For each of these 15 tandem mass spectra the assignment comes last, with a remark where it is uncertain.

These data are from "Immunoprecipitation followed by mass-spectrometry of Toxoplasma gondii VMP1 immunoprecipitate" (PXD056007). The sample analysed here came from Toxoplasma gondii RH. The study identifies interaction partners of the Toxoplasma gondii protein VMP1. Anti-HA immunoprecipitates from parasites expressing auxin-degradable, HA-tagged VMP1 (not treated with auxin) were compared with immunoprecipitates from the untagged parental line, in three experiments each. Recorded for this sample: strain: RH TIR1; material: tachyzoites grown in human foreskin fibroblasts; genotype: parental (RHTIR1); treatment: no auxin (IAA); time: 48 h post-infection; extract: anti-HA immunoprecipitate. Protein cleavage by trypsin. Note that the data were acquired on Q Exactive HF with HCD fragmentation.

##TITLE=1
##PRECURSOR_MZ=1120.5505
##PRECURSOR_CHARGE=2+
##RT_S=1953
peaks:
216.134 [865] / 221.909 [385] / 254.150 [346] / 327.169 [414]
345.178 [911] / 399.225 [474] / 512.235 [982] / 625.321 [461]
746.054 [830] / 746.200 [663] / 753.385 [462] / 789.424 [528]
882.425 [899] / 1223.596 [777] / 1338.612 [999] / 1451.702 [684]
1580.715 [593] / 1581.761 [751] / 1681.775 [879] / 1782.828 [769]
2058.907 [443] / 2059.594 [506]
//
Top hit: SKELTTEIDNNIEQIS[Formyl]SYK
Assignment confidence: toss-up
Lower-ranked matches: SKELTTEIDNNIEQISS[Formyl]YK (toss-up)
The fragments leave the site open.
Source protein: Keratin, type I cytoskeletal 10 (KRT10, P13645)
Position in protein: 344-362
Fragment annotation, taking the likeliest candidate: b2+ 216.134, b3-H2O+ 327.169, b3+ 345.178, y4+ 512.235, y5+ 625.321, y6+ 753.385, y7+ 882.425, y10+ 1223.596, y11+ 1338.612, y12+ 1451.702, y13+ 1580.715, y14+ 1681.775, y15+ 1782.828

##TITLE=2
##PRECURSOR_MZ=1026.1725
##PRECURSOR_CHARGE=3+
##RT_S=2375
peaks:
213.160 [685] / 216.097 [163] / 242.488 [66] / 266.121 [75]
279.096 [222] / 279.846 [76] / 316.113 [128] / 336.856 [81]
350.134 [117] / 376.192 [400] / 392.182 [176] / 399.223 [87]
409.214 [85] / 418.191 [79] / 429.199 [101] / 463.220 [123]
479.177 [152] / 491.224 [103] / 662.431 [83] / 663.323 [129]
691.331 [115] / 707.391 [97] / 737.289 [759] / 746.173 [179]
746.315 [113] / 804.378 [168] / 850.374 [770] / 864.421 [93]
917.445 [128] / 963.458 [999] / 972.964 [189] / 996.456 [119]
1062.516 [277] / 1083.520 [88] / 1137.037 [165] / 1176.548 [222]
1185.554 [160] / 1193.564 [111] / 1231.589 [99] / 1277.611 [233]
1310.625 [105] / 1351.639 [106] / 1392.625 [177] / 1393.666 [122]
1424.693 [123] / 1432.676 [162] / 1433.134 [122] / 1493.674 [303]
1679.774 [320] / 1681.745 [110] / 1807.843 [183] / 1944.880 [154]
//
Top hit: VLYDAEISQIHQSVTDTNVILS[Formyl]MDNSR
Assignment confidence: very likely
Lower-ranked matches: nothing close
Chemical formula: C130H210N36O48S
Source protein: Keratin, type II cytoskeletal 2 epidermal (KRT2, P35908)
Position in protein: 315-341
Stretches of unproven order: V1-L2, Y3-E6, S8-I10, S13-V14, S22-M23, N25-R27
Fragment annotation: b2+ 213.160, int(SQ) 216.097, int(HQ) 266.121, int(YD) 279.096, int(DAE) 316.113, int(YDA) 350.134, y3+ 376.192, int(LYD) 392.182, int(DAEI) 429.199, int(LYDA) 463.220, int(YDAE) 479.177, y4+ 491.224, b6+ 691.331, y6+ 737.289, y7+ 850.374, y8+ 963.458, y17++ 972.964, y9+ 1062.516, y20++ 1137.037, y10+ 1176.548, y21++ 1193.564, y11+ 1277.611, y12+ 1392.625, y25++ 1432.676, y13+ 1493.674, y15+ 1679.774, y16+ 1807.843, y17+ 1944.880

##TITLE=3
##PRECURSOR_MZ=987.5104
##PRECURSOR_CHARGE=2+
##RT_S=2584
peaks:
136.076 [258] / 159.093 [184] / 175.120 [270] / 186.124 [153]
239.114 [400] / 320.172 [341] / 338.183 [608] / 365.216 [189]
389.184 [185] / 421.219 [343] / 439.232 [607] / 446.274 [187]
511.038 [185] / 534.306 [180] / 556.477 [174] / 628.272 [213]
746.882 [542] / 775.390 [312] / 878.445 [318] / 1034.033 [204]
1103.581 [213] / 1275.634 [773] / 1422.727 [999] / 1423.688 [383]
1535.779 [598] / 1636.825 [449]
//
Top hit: SLHTLFGDELC[Carbamidomethyl]K[Formyl]VASLR
Assignment confidence: long shot
Lower-ranked matches: SLHTLFGDELC[Carbamidomethyl]KVAS[Formyl]LR (long shot)
The fragments leave the site open.
Fragment annotation, taking the likeliest candidate: y1+ 175.120, int(HT) 239.114, b3-H2O+ 320.172, b3+ 338.183, b4-H2O+ 421.219, b4+ 439.232, y4+ 446.274, b5-H2O+ 534.306, y15-H2O++ 878.445, y9+ 1103.581, y11+ 1275.634, y12+ 1422.727, y13+ 1535.779, y14+ 1636.825

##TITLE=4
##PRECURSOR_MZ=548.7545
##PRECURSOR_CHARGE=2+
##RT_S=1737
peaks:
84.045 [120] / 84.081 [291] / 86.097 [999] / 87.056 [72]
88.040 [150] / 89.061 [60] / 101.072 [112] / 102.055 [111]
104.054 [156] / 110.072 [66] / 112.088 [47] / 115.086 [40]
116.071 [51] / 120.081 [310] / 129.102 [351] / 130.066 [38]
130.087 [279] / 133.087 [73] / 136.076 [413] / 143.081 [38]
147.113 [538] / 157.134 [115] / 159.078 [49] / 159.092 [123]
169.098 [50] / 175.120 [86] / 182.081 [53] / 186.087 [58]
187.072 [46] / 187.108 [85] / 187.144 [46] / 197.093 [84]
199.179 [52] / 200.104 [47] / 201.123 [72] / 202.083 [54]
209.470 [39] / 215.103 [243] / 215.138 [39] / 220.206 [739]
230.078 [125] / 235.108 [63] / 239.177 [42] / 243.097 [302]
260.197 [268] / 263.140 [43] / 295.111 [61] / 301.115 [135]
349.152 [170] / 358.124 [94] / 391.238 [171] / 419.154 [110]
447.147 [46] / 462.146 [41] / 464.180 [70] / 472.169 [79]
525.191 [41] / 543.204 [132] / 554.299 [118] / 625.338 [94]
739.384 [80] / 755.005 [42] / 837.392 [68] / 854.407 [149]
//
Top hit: [Formyl]-DVDNAYMIK
Assignment confidence: very likely
Lower-ranked matches: nothing close
Chemical formula: C47H73N11O17S
Source protein: Keratin, type II cytoskeletal 2 epidermal (KRT2, P35908)
Position in protein: 288-296
Stretches of unproven order: D1-V2
Fragment annotation: imm K-NH3 84.081, imm L/I 86.097, imm N 87.056, imm D 88.040, imm M 104.054, y1-H2O+ 129.102, y1-NH3+ 130.087, imm Y 136.076, y1+ 147.113, int(NA) 186.087, int(DN-CO) 202.083, a2+ 215.103, int(DN) 230.078, int(AY) 235.108, b2+ 243.097, y2+ 260.197, int(YM) 295.111, int(DNA) 301.115, int(NAY) 349.152, b3+ 358.124, y3+ 391.238, int(DNAY) 464.180, b4+ 472.169, b5-H2O+ 525.191, b5+ 543.204, y4+ 554.299, y5+ 625.338, y6+ 739.384, y7+ 854.407

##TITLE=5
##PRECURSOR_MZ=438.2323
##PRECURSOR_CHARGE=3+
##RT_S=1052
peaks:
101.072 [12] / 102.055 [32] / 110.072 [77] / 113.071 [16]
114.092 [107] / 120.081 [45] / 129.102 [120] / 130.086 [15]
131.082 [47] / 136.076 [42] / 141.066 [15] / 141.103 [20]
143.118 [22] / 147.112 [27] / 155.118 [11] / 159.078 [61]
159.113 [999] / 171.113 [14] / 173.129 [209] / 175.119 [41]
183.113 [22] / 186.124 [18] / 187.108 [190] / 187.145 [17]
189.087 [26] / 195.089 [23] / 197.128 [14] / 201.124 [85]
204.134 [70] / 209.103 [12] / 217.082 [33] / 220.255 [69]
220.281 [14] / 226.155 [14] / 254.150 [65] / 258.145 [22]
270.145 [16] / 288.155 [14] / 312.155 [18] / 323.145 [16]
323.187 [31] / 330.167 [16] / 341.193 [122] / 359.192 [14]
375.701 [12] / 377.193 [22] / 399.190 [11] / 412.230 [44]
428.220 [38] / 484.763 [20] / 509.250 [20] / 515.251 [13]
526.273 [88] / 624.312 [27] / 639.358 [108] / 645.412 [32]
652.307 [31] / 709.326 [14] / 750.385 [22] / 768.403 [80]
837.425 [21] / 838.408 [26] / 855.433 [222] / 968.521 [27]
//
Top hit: not identified

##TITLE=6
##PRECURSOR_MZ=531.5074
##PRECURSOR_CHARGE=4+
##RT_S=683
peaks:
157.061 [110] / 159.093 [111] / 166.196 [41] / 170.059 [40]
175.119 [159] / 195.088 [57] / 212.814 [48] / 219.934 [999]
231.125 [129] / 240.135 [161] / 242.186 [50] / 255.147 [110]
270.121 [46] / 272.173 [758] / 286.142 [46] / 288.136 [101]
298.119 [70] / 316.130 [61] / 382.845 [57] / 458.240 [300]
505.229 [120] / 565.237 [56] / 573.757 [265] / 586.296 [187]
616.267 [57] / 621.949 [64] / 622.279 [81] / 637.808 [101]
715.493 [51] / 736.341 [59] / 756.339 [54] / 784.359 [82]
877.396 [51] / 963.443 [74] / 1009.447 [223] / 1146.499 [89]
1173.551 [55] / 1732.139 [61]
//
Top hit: IKEWYEKHGNS[Formyl]HQGEPR
Assignment confidence: very likely
Lower-ranked matches: nothing close
Chemical formula: C93H135N29O29
Source protein: Keratin, type I cytoskeletal 10 (KRT10, P13645)
Position in protein: 178-194
Stretches of unproven order: I1-K2, E3-E6, G9-H12, G14-E15
Fragment annotation: imm W 159.093, y1+ 175.119, int(HG) 195.088, b2+ 242.186, y2-NH3+ 255.147, y2+ 272.173, int(EW-CO) 288.136, int(EW-H2O) 298.119, int(EW) 316.130, y10+++ 382.845, y4+ 458.240, y9++ 505.229, y10-NH3++ 565.237, y10++ 573.757, y5+ 586.296, y11++ 637.808, y9+ 1009.447, y10+ 1146.499

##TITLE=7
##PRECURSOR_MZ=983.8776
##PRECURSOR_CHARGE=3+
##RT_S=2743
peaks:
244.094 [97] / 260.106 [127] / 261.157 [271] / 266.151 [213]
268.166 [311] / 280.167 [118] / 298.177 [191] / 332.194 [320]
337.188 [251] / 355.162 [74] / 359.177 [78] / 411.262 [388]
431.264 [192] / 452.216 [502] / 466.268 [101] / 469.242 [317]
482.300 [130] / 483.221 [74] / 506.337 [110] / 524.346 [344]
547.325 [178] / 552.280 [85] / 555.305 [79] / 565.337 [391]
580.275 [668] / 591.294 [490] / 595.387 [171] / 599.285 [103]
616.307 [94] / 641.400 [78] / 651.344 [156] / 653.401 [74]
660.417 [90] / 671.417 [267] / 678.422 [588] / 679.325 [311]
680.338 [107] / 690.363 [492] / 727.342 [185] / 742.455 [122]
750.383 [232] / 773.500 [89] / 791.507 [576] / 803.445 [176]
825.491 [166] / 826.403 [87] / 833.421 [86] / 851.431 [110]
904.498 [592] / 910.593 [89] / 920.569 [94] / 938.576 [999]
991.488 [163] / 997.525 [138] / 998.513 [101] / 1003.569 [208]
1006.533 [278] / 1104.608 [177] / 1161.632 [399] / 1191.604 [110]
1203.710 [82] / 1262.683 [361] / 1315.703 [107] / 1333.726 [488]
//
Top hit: PVAPTVLIFPPAADQVATGTVTIVC[Carbamidomethyl]VANK
Assignment confidence: near certain
Lower-ranked matches: nothing close
Chemical formula: C134H221N33O39S
Peptide ends: one end was not made by the enzyme
Stretches of unproven order: P1-A3, P4-T5, P10-A12, A13-V16, N28-K29
Fragment annotation: int(DQ) 244.094, int(VC[Carbamidomethyl]) 260.106, y2+ 261.157, int(PPA) 266.151, b3+ 268.166, int(PTV-H2O) 280.167, int(PTV) 298.177, y3+ 332.194, int(PPAA) 337.188, int(PAAD) 355.162, int(VC[Carbamidomethyl]V) 359.177, int(PTVL) 411.262, y4+ 431.264, int(PPAAD) 452.216, b5+ 466.268, int(PAADQ) 483.221, int(PTVLI) 524.346, b6-H2O+ 547.325, b6+ 565.337, int(PPAADQ) 580.275, y5+ 591.294, b7-H2O+ 660.417, int(PTVLIF) 671.417, b7+ 678.422, y6+ 690.363, b8-H2O+ 773.500, b8+ 791.507, y7+ 803.445, y8+ 904.498, b9-H2O+ 920.569, b9+ 938.576, y20-H2O++ 997.525, y9+ 1003.569, y20++ 1006.533, y10+ 1104.608, y11+ 1161.632, b12+ 1203.710, y12+ 1262.683, y13-H2O+ 1315.703, y13+ 1333.726

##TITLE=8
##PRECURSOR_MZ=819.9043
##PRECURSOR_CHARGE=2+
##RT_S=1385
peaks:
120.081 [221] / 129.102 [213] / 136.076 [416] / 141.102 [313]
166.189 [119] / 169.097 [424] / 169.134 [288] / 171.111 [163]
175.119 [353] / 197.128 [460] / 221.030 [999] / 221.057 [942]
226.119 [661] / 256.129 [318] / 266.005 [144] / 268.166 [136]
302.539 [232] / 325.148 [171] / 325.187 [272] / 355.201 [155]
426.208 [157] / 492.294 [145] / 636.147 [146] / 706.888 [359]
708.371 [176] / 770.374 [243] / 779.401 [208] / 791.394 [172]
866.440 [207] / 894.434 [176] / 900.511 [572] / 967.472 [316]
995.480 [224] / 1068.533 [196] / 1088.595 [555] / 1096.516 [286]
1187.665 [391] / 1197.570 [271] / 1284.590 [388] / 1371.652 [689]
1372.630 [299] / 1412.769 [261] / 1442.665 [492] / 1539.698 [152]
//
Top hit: VPASSTTTS[Formyl]ASEGIFR
Assignment confidence: long shot
Lower-ranked matches: VPASSTTT[Formyl]SASEGIFR (long shot); VPASST[Formyl]TTSASEGIFR (long shot); VPASSTT[Formyl]TSASEGIFR (long shot)
The fragments leave the site open.
Fragment annotation, taking the likeliest candidate: imm F 120.081, a2+ 169.134, y1+ 175.119, b2+ 197.128, int(PAS) 256.129, b3+ 268.166, b4+ 355.201, y4+ 492.294, y6+ 708.371, y15++ 770.374, y7+ 779.401, y8+ 894.434, y9+ 995.480, y10+ 1096.516, y11+ 1197.570, y12+ 1284.590, y13+ 1371.652, y14+ 1442.665, y15+ 1539.698

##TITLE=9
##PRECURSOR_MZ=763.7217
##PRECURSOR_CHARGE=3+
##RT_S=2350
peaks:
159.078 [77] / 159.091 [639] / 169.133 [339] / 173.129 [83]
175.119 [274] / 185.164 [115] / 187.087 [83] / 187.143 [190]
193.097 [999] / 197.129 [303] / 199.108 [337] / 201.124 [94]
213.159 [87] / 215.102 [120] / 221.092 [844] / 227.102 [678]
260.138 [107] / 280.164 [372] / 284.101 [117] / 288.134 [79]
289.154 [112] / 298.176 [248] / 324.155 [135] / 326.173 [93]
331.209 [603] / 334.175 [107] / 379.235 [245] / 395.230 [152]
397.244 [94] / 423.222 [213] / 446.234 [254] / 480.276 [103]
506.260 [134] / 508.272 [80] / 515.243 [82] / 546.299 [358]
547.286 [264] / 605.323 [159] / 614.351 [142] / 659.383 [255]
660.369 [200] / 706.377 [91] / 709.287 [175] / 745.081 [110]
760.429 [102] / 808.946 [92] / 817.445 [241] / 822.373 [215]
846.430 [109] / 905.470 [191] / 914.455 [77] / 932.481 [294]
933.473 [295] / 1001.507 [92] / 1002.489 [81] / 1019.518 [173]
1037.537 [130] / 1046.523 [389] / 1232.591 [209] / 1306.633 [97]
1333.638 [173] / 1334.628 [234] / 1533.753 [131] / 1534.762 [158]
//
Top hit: GYLPEPVTVTWNS[Formyl]GTLTNGVR
Assignment confidence: very likely
Lower-ranked matches: nothing close
Chemical formula: C102H157N27O33
Stretches of unproven order: G1-Y2, P4-V7, T8-V9, T17-N18, G19-V20
Fragment annotation: int(GT) 159.078, imm W 159.091, int(PV-CO) 169.133, int(VT-CO) 173.129, y1+ 175.119, a2+ 193.097, int(PV) 197.129, int(PE-CO) 199.108, int(VT) 201.124, b2+ 221.092, int(PE) 227.102, int(TW-CO) 260.138, int(PVT-H2O) 280.164, int(TW) 288.134, int(PVT) 298.176, int(PEP) 324.155, int(EPV) 326.173, y3+ 331.209, b3+ 334.175, int(PVTV) 397.244, int(PEPV) 423.222, y10-NH3++ 515.243, y5+ 546.299, y6+ 659.383, y7+ 760.429, y8+ 817.445, y9-H2O+ 914.455, y9+ 932.481, y10+ 1046.523, y11+ 1232.591, y12+ 1333.638, y14+ 1533.753, y14+ M+1 1534.762

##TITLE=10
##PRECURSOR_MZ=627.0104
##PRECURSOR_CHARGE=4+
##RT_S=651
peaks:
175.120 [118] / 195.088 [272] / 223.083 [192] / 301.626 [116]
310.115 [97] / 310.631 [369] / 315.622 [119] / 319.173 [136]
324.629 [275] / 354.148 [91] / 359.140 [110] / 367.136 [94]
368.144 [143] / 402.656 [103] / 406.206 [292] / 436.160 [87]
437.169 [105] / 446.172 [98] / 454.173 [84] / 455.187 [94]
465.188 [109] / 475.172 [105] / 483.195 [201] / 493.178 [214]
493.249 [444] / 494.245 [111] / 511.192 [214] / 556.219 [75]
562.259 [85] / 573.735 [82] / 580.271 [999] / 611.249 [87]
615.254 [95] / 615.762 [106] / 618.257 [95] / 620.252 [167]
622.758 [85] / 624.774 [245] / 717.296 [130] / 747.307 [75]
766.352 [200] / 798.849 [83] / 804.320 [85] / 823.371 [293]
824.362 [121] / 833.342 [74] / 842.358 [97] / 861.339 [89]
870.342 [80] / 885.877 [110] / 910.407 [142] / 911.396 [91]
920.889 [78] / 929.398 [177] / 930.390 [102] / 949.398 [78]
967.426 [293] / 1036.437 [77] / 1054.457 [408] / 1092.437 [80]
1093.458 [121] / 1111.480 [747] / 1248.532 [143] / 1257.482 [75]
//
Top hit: [Formyl]-HGSGSGHSSSYGQHGSGSGWSSSSGR
Assignment confidence: toss-up
Lower-ranked matches: HGS[Formyl]GSGHSSSYGQHGSGSGWSSSSGR (long shot)
The fragments leave the site open.
Fragment annotation, taking the likeliest candidate: y1+ 175.120, a2+ 195.088, b2+ 223.083, b3+ 310.115, b7-H2O++ 315.622, y3+ 319.173, b7++ 324.629, b8-H2O++ 359.140, b4+ 367.136, b8++ 368.144, b9-H2O++ 402.656, y4+ 406.206, b5-H2O+ 436.160, b10-H2O++ 446.172, b5+ 454.173, a6+ 483.195, b6-H2O+ 493.178, b6+ 511.192, b12-H2O++ 556.219, y6-H2O+ 562.259, y6+ 580.271, y13-H2O++ 615.762, b13-H2O++ 620.252, precursor-NH3++++ 622.758, y13++ 624.774, y7+ 766.352, y16++ 798.849, y8+ 823.371, y17++ 842.358, b19-H2O++ 861.339, b19++ 870.342, y18++ 885.877, y9+ 910.407, y19-NH3++ 920.889, y19++ 929.398, y10+ 967.426, y11-H2O+ 1036.437, y11+ 1054.457, y12-H2O+ 1093.458, y12+ 1111.480, y13+ 1248.532, b13+ 1257.482

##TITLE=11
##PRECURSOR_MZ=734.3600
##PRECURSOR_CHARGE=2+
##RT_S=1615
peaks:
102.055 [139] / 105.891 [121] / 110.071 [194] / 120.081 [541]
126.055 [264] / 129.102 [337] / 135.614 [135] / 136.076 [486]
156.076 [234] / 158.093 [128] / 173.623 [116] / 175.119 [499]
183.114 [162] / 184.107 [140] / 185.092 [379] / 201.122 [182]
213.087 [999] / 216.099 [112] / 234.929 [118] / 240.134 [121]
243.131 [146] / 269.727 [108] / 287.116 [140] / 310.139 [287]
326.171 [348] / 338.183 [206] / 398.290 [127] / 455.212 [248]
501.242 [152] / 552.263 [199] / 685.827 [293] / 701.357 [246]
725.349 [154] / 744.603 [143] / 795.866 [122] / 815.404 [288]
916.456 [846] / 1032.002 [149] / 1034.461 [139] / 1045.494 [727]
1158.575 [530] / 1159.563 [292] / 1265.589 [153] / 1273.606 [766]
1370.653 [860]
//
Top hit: PPDLETNSLYYR
Assignment confidence: near certain
Lower-ranked matches: nothing close
Chemical formula: C66H98N16O22
Peptide ends: one end was not made by the enzyme
Stretches of unproven order: S8-L9
Fragment annotation: imm E 102.055, imm Y 136.076, y1-NH3+ 158.093, y1+ 175.119, int(SL-H2O) 183.114, int(PD-CO) 185.092, int(SL) 201.122, int(PD) 213.087, int(TN) 216.099, int(LE) 243.131, b3+ 310.139, int(PDL) 326.171, y2+ 338.183, int(PDLE) 455.212, y3+ 501.242, b5+ 552.263, y11++ 685.827, y5+ 701.357, precursor-H2O++ 725.349, y6+ 815.404, y7+ 916.456, y8+ 1045.494, y9+ 1158.575, y10+ 1273.606, y11+ 1370.653

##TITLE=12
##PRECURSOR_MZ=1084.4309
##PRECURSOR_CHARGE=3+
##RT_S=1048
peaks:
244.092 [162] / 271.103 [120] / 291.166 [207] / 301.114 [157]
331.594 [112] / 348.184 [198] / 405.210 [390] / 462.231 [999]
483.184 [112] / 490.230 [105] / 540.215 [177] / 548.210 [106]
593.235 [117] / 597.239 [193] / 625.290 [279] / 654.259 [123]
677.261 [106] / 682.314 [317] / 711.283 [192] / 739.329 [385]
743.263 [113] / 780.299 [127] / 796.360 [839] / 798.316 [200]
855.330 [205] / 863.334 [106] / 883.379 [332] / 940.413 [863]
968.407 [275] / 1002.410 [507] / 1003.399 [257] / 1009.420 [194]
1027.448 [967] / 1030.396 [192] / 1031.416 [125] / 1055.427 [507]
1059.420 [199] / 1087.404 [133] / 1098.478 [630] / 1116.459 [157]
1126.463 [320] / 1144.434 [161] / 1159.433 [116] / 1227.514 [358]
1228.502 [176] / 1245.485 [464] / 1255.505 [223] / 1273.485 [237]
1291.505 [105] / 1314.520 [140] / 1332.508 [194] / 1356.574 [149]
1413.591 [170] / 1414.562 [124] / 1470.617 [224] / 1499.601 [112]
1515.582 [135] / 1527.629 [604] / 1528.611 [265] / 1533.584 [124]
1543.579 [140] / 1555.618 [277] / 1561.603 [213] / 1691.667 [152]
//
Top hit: unidentified

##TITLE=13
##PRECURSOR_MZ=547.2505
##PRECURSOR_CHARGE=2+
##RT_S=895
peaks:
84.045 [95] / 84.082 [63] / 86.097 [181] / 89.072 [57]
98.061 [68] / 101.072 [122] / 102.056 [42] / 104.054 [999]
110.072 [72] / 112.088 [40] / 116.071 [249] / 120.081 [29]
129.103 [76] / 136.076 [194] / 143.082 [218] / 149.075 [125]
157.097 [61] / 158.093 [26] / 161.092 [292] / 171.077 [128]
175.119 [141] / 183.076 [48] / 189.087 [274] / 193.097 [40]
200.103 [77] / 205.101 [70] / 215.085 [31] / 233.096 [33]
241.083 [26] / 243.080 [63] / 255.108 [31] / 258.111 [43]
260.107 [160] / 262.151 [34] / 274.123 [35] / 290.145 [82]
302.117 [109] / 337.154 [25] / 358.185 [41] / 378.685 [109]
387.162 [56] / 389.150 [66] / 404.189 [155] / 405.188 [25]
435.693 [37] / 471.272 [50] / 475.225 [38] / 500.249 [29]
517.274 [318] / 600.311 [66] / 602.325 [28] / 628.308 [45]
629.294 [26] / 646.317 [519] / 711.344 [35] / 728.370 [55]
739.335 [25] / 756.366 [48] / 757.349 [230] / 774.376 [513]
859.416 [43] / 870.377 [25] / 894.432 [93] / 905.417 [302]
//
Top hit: STMQELNS[Formyl]R
Assignment confidence: very likely
Lower-ranked matches: nothing close
Chemical formula: C42H72N14O18S
Source protein: Keratin, type I cytoskeletal 9 (KRT9, P35527)
Position in protein: 155-163
Stretches of unproven order: S1-T2
Fragment annotation: imm E-H2O 84.045, imm L/I 86.097, imm Q 101.072, imm E 102.056, imm M 104.054, imm R-NH3 112.088, y1-NH3+ 158.093, a2+ 161.092, b2-H2O+ 171.077, y1+ 175.119, b2+ 189.087, int(TM-CO) 205.101, int(TM-H2O) 215.085, int(TM) 233.096, int(QE) 258.111, int(MQ) 260.107, y2+ 290.145, b3-H2O+ 302.117, y6-H2O++ 378.685, y3-NH3+ 387.162, int(MQE) 389.150, y3+ 404.189, y4-NH3+ 500.249, y4+ 517.274, y5-H2O+ 628.308, y5-NH3+ 629.294, y5+ 646.317, y6-H2O+ 756.366, y6-NH3+ 757.349, y6+ 774.376, y7+ 905.417

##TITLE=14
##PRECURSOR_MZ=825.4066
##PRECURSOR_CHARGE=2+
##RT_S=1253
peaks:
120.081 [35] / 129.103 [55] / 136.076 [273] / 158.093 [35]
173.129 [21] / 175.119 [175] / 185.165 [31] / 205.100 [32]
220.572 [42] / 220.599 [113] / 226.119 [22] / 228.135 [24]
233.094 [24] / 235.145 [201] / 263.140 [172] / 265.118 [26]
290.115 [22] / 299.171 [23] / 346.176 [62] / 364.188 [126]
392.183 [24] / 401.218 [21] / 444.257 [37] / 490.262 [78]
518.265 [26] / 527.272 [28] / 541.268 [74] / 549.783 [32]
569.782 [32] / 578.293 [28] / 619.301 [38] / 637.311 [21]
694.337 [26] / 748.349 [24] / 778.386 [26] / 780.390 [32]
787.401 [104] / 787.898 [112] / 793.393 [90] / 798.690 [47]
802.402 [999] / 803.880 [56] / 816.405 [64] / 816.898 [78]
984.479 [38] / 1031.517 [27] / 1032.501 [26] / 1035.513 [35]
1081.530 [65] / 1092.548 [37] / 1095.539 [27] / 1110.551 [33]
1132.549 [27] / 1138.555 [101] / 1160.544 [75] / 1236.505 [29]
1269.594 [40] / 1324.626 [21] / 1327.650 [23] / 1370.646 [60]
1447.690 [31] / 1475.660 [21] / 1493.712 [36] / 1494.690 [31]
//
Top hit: VYTMGPPREELSS[Formyl]R
Assignment confidence: likely
Lower-ranked matches: VYTMGPPREELS[Formyl]SR (long shot)
The fragments leave the site open.
Fragment annotation, taking the likeliest candidate: imm Y 136.076, y1-NH3+ 158.093, y1+ 175.119, int(TM-CO) 205.100, int(TM) 233.094, a2+ 235.145, b2+ 263.140, int(YT) 265.118, int(TMG) 290.115, b3-H2O+ 346.176, b3+ 364.188, y4+ 490.262, y9-NH3++ 541.268, y9++ 549.783, y10-NH3++ 569.782, y10++ 578.293, y5+ 619.301, b11++ 637.311, y12++ 694.337, y6+ 748.349, precursor-H2O++ 816.405, y8-NH3+ 984.479, y9-NH3+ 1081.530, a10+ 1132.549, y10-NH3+ 1138.555, b10+ 1160.544, y11-NH3+ 1269.594, y12-NH3+ 1370.646

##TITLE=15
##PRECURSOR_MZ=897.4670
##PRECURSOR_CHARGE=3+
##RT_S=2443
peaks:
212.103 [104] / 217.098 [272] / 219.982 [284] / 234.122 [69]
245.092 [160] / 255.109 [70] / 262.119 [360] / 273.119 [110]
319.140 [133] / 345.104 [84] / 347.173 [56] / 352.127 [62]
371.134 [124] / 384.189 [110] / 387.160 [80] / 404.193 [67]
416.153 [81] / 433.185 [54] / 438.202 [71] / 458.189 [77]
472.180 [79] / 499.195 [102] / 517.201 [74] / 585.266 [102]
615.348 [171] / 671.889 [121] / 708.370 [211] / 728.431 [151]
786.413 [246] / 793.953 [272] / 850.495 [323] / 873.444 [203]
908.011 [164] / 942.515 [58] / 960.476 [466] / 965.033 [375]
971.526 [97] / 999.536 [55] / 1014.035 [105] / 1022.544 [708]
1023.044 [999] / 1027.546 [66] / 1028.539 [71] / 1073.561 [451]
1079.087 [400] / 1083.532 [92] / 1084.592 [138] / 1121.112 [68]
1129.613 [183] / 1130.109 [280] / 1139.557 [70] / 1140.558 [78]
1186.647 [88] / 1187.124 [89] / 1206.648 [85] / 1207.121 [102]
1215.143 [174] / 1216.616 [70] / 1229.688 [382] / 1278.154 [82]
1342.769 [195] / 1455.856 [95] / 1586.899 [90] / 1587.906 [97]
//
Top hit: GMMLEMDNAELLILLESEAQLKAK
Assignment confidence: toss-up
Lower-ranked matches: nothing close
Fragment annotation: b4+ 433.185, y11++ 615.348, y12++ 671.889, y13++ 728.431, y18++ 999.536, y11+ 1229.688, y12+ 1342.769, y13+ 1455.856